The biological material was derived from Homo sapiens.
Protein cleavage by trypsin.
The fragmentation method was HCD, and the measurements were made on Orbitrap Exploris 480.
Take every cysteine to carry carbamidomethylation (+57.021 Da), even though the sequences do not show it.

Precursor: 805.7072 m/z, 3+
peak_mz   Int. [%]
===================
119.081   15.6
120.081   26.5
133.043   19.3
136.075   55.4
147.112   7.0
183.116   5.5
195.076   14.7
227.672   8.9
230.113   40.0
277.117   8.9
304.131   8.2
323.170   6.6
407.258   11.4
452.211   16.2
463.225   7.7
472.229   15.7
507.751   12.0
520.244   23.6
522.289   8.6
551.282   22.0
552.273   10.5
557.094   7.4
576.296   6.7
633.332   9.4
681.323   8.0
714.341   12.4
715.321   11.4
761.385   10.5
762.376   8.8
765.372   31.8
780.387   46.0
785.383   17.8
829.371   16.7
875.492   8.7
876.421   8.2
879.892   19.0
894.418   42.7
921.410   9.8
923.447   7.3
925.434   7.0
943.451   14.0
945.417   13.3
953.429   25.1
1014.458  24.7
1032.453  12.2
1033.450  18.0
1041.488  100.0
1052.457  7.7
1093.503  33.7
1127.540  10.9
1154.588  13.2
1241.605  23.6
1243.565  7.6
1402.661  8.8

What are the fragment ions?
1041.488 (y(8)); 136.075 (imm. Y); 780.387 (b(7)); 894.418 (y(7)); 230.113 (b(2)); 1093.503 (y(18) 2+); 765.372 (y(6)); 120.081 (imm. F); 1241.605 (y(10)); 551.282 (internal-PPQEV); 133.043 (imm. C(cam)); 452.211 (internal-PPQE); 943.451 (b(8)); 1154.588 (y(9)); 714.341 (internal-PPQEVY); 407.258 (y(3)); 552.273 (b(5)); 633.332 (y(5)-H2O); 277.117 (internal-FE); 762.376 (b(7)-H2O); 522.289 (y(4)); 876.421 (y(7)-H2O); 681.323 (b(6)); 925.434 (b(8)-H2O); 147.112 (y(1)); 323.170 (internal-QPP)

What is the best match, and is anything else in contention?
{"TQPPQEVYACSIFENEDFLK": 0.99}

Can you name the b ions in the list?
b2, b5, b6, b7 and b8.